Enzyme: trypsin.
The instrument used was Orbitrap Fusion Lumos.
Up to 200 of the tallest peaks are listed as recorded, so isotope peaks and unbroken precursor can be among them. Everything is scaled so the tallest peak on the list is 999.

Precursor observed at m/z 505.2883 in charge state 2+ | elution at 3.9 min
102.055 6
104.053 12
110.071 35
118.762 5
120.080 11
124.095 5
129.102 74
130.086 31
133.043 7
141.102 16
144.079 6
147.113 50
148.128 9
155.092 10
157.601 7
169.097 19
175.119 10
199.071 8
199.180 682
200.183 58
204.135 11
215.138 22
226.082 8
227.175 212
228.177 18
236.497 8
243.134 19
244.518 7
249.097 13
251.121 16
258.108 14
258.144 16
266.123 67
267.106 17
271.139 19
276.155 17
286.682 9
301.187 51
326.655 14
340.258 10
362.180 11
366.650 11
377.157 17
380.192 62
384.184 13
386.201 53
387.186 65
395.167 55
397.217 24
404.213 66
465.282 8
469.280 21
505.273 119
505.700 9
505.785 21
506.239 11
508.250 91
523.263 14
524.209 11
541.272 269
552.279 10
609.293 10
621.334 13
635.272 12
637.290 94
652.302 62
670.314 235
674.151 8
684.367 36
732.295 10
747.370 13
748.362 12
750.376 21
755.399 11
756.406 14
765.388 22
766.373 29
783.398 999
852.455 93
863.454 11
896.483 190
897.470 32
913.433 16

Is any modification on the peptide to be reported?
No, none.

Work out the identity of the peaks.
147.113: y1+ | 276.155: y2+ | 404.213: y3+ | 541.272: y4+ | 271.139: y4++ | 670.314: y5+ | 783.398: y6+ | 896.483: y7+ | 227.175: b2+ | 340.258: b3+ | 863.454: b7+ | 129.102: y1-H2O+ | 130.086: y1-NH3+ | 258.144: y2-H2O+ | 386.201: y3-H2O+ | 387.186: y3-NH3+ | 523.263: y4-H2O+ | 652.302: y5-H2O+ | 326.655: y5-H2O++ | 765.388: y6-H2O+ | 766.373: y6-NH3+ | 199.180: a2+ | 215.138: int LE-CO | 243.134: int LE | 249.097: int EH-H2O | 258.108: int QE | 266.123: int HQ | 267.106: int EH | 362.180: int LEH-H2O | 377.157: int EHQ-H2O | 380.192: int LEH | 395.167: int EHQ | 508.250: int LEHQ | 524.209: int EHQE | 102.055: imm. E | 110.071: imm. H | 200.183: a2+ isotope | 228.177: b2+ isotope

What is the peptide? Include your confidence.
1. LILEHQEK: 0.99